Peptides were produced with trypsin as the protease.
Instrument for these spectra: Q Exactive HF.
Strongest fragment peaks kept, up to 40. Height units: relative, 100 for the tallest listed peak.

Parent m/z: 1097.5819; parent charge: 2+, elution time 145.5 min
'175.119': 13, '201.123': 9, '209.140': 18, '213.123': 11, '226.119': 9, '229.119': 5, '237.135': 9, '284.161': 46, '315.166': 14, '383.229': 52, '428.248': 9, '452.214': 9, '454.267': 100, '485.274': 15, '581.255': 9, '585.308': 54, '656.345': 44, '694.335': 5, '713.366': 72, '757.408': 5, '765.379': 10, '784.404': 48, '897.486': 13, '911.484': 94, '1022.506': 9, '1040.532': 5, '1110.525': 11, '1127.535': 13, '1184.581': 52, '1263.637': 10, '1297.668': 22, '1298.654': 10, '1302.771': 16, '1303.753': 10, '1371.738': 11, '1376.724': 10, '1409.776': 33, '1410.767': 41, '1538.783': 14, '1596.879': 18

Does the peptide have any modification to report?
Yes, acetylation on the N-terminus.

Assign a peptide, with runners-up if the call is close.
(ac)-AVAVAMAGALIGSEPGPAEELAK - 0.90

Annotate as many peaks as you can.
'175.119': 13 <none>, '201.123': 9 <y2-NH3>, '209.140': 18 <none>, '213.123': 11 <b2>, '226.119': 9 <GPA internal>, '229.119': 5 <none>, '237.135': 9 <none>, '284.161': 46 <b3>, '315.166': 14 <none>, '383.229': 52 <b4>, '428.248': 9 <none>, '452.214': 9 <PGPAE internal>, '454.267': 100 <b5>, '485.274': 15 <none>, '581.255': 9 <PGPAEE internal>, '585.308': 54 <b6>, '656.345': 44 <b7>, '694.335': 5 <none>, '713.366': 72 <b8>, '757.408': 5 <y7>, '765.379': 10 <none>, '784.404': 48 <b9>, '897.486': 13 <b10>, '911.484': 94 <y9>, '1022.506': 9 <none>, '1040.532': 5 <y10>, '1110.525': 11 <y11-NH3>, '1127.535': 13 <none>, '1184.581': 52 <y12>, '1263.637': 10 <none>, '1297.668': 22 <y13>, '1298.654': 10 <none>, '1302.771': 16 <none>, '1303.753': 10 <none>, '1371.738': 11 <none>, '1376.724': 10 <none>, '1409.776': 33 <none>, '1410.767': 41 <none>, '1538.783': 14 <none>, '1596.879': 18 <none>